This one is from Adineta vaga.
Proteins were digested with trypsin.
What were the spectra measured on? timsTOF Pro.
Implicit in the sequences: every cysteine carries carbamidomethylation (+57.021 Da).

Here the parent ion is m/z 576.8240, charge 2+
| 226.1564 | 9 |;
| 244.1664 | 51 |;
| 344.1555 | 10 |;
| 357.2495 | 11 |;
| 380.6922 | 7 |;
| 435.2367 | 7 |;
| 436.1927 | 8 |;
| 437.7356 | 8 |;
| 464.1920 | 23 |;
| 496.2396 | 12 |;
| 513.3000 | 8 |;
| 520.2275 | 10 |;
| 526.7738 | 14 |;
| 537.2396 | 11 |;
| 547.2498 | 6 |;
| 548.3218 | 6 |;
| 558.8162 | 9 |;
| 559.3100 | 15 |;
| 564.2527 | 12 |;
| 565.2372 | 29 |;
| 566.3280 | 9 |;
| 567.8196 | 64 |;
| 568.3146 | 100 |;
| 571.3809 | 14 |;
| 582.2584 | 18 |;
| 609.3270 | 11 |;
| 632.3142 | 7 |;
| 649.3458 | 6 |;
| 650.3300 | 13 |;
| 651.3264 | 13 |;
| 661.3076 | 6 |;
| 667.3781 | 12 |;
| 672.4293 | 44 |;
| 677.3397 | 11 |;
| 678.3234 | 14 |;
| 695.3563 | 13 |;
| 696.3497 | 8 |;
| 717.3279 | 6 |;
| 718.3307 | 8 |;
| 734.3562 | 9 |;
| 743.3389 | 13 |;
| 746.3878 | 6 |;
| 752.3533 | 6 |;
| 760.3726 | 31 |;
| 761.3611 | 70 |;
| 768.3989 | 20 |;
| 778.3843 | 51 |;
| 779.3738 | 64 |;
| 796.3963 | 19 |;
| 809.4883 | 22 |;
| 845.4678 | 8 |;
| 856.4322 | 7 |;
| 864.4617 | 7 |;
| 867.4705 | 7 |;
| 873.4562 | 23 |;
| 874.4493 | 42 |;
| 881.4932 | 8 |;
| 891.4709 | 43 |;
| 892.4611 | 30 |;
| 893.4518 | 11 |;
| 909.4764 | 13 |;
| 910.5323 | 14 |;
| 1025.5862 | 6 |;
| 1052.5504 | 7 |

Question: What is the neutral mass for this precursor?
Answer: It comes to 1151.633 Da, via (m/z − 1.00728) × 2.

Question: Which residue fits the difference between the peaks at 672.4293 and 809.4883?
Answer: That is a gap of 137.0590, so it matches histidine (H) (residue mass 137.0589).

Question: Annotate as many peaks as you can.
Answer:
226.1564 → y2-H2O
244.1664 → y2
344.1555 → b3
357.2495 → y3
464.1920 → b4-NH3
564.2527 → b5-H2O
565.2372 → b5-NH3
567.8196 → prec-H2O(2+)
568.3146 → prec-NH3(2+)
571.3809 → y5
582.2584 → b5
672.4293 → y6
677.3397 → b6-H2O
678.3234 → b6-NH3
695.3563 → b6
768.3989 → a7
778.3843 → b7-H2O
779.3738 → b7-NH3
796.3963 → b7
809.4883 → y7
891.4709 → b8-H2O
892.4611 → b8-NH3
909.4764 → b8
910.5323 → y8

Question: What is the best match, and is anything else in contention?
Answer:
1. QNTHTLTLPK (99%)

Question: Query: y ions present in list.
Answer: y2, y3, y5, y6, y7 and y8.